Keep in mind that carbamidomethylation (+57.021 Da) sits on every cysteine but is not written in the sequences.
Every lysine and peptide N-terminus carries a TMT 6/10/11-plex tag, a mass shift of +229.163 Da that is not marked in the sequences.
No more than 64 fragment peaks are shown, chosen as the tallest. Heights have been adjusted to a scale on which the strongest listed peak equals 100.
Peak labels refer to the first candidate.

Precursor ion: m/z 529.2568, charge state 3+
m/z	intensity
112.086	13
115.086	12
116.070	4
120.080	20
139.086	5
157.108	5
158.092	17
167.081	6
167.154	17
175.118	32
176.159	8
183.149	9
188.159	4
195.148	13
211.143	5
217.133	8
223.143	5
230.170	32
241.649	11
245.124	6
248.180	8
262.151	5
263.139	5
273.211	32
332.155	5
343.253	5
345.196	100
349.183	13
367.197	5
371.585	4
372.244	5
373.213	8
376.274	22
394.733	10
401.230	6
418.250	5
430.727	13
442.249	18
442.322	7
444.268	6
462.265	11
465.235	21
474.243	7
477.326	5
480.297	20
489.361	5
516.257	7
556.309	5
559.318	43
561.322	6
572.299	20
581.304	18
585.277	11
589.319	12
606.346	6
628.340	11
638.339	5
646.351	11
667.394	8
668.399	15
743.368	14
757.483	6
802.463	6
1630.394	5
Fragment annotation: imm(R-NH3) = 112.086, imm(F) = 120.080, y1-H2O = 157.108, y1-NH3 = 158.092, y1 = 175.118, int(PL-CO) = 183.149, int(PL) = 211.143, whole tag = 230.170, y2-NH3 = 245.124, y2 = 262.151, y3-NH3 = 332.155, b1 = 345.196, y3 = 349.183, b4^2 = 373.213, int(PFR) = 401.230, b5^2 = 430.727, b2 = 442.249, y4 = 462.265, b6-H3PO4^2 = 465.235, int(PFRD) = 516.257, y5 = 559.318, a3 = 561.322, y10-H3PO4^2 = 572.299, b3 = 589.319, y6-H3PO4 = 628.340, y7-H3PO4 = 743.368
Sequence: DPFRDS[Phospho]PLSSR [99%]
Modified residues: phosphorylation on S6 | Precursor error: -0.9 ppm | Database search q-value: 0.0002 | Protein: Heat shock protein beta-8 (HSPB8, Q9UJY1) | Position in protein: 19-29 | Measured neutral mass: 1584.749 Da

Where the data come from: The specimen is from Homo sapiens. Conditions of this sample: strain: KKU-213; material: biliary tract cancer cells; extract: IMAC phosphopeptide enrichment. Digestion was done with trypsin. MS instrument: Q Exactive.